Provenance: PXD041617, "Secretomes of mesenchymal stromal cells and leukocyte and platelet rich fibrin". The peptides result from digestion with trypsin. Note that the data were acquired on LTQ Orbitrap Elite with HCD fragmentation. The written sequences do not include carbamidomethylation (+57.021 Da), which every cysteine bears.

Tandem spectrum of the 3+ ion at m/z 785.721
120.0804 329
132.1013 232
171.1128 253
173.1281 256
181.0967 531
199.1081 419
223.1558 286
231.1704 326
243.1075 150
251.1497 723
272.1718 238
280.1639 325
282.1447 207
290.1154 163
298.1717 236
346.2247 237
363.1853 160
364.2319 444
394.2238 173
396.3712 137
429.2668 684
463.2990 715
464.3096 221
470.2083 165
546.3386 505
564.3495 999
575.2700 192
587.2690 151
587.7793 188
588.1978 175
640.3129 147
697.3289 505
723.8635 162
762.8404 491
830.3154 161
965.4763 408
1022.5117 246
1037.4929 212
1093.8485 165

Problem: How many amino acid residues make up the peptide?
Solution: Residue count: 22.

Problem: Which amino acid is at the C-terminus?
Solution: Leucine or isoleucine, symbol L/I.

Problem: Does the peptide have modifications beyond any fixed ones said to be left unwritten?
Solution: Nope.

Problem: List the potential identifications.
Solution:
1) HLIVTPSGCGEQNMIGMTPTVI [99%]

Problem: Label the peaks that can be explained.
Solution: {"132.1013": "y(1)", "231.1704": "y(2)", "429.2668": "y(4)", "251.1497": "b(2)", "364.2319": "b(3)", "463.2990": "b(4)", "564.3495": "b(5)", "965.4763": "b(9)", "1022.5117": "b(10)", "640.3129": "b(12)++", "697.3289": "b(13)++", "762.8404": "b(14)++", "346.2247": "b(3)-H2O", "546.3386": "b(5)-H2O", "394.2238": "b(8)-H2O++", "223.1558": "a(2)", "171.1128": "internal IG", "181.0967": "internal TP-H2O", "199.1081": "internal TP", "243.1075": "internal QN", "290.1154": "internal GMT"}